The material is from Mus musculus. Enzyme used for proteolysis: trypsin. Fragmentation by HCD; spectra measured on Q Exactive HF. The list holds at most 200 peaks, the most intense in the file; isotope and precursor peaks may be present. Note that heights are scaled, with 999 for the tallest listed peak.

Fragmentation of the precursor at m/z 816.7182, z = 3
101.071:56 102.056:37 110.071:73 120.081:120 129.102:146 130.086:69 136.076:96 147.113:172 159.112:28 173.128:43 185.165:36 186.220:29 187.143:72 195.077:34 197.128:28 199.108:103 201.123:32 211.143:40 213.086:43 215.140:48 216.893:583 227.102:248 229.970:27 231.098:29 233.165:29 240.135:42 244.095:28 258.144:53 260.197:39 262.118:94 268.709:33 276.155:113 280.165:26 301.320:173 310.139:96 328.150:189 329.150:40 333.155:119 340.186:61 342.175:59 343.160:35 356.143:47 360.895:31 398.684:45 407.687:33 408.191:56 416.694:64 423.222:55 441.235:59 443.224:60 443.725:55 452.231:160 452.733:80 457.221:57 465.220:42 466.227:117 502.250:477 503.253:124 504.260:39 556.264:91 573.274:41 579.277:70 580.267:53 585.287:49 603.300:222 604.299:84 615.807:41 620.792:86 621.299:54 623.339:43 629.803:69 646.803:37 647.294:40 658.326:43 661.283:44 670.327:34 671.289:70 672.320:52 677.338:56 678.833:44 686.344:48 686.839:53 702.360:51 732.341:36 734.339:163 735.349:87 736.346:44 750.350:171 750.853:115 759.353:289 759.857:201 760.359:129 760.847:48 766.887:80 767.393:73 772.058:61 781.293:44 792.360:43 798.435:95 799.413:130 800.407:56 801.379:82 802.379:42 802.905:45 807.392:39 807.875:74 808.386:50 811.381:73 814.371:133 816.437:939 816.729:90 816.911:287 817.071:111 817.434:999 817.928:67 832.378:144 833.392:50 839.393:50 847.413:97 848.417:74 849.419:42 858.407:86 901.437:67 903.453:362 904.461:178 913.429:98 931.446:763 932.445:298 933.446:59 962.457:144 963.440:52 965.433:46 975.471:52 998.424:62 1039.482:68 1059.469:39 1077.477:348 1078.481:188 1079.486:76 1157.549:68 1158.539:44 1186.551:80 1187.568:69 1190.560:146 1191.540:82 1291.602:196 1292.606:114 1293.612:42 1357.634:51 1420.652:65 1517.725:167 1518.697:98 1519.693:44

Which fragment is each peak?
147.113  y1 +K
276.155  y2 +E
502.250  y4 +PE
603.300  y5 +T
734.339  y6 +M
847.413  y7 +L
962.457  y8 +D
1077.477  y9 +D
1190.560  y10 +I
1291.602  y11 +T
1420.652  y12 +E
1517.725  y13 +P
759.353  y13^2
658.326  b5
832.378  b7 +SS
416.694  b7^2
931.446  b8 +V
466.227  b8^2
1157.549  b10 +PE
579.277  b10^2
629.803  b11^2 +T
686.344  b12^2 +I
801.379  b14^2 +DD
129.102  y1-H2O
130.086  y1-NH3
258.144  y2-H2O
585.287  y5-H2O
1059.469  y9-H2O
750.350  y13-H2O^2
814.371  b7-H2O
407.687  b7-H2O^2
913.429  b8-H2O
457.221  b8-H2O^2
620.792  b11-H2O^2
677.338  b12-H2O^2
792.360  b14-H2O^2
965.433  b17-NH3^2
903.453  a8
187.143  int(TI-CO)
197.128  int(VP)
199.108  int(TP)
213.086  int(ET-H2O)
215.140  int(TI)
227.102  int(PE)
231.098  int(ET)
310.139  int(PET-H2O)
328.150  int(PET)
356.143  int(PEE)
441.235  int(PETI)
556.264  int(PETID)
671.289  int(PETIDD)
102.056  immonium E
329.150  int(PET) 13C
503.253  y4 13C
504.260  y4 13C2
604.299  y5 13C
621.299  b11-H2O^2 13C
735.349  y6 13C
736.346  y6 13C2
750.853  y13-H2O^2 13C
759.857  y13^2 13C
760.359  y13^2 13C2
848.417  y7 13C
849.419  y7 13C2
904.461  a8 13C
932.445  b8 13C
933.446  b8 13C2
1078.481  y9 13C
1079.486  y9 13C2
1292.606  y11 13C
1293.612  y11 13C2

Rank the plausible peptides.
{"KRDEESSVPETIDDLMTPEEK": "99%"}

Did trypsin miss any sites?
Yes, 2: after K1 and R2.

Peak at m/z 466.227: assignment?
The signal at m/z 466.227 corresponds to b8^2, namely the first 8 residues (KRDEESSV), charge 2+.